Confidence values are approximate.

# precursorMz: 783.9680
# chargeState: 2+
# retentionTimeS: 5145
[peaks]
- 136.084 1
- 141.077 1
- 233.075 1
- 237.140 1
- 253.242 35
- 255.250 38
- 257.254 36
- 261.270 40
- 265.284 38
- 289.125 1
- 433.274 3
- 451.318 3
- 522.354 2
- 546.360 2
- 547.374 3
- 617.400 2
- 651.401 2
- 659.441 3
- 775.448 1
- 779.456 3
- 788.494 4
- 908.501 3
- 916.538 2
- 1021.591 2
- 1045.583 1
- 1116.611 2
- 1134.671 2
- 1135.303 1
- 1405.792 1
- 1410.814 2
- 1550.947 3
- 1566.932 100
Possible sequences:
* [+304.2071]-QLLEQEAK[+304.2071] (0.90)
PTMs: a TMTpro tag on the N-terminus and a TMTpro tag on K8 | Chemical formula: C57[13C]14H121N13[15N]4O21 | Calculated mass: 1565.9274 Da | Precursor mass error: -3.8 ppm | Bonds covered: 7 of 7 | Measured neutral mass: 1565.921 Da
Peak labels: 433.274 is b1+ | 451.318 is y1+ | 522.354 is y2+ | 546.360 is b2+ | 651.401 is y3+ | 659.441 is b3+ | 775.448 is precursor-NH3++ | 779.456 is y4+ | 788.494 is b4+ | 908.501 is y5+ | 916.538 is b5+ | 1021.591 is y6+ | 1045.583 is b6+ | 1116.611 is b7+ | 1134.671 is y7+ | 1566.932 is precursor+

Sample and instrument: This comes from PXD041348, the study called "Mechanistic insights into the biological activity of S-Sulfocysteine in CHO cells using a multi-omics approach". The material is from Cricetulus griseus. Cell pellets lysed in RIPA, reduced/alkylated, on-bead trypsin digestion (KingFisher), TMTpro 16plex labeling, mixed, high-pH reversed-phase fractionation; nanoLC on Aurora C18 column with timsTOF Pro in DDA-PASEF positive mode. Sample conditions: run type: fraction series; strain: CHO-K1 GS; material: cells; extract: tryptic peptides, high pH reversed-phase fraction; fraction: fraction 2. Proteins were subjected to digestion with trypsin. The spectra were recorded on timsTOF Pro.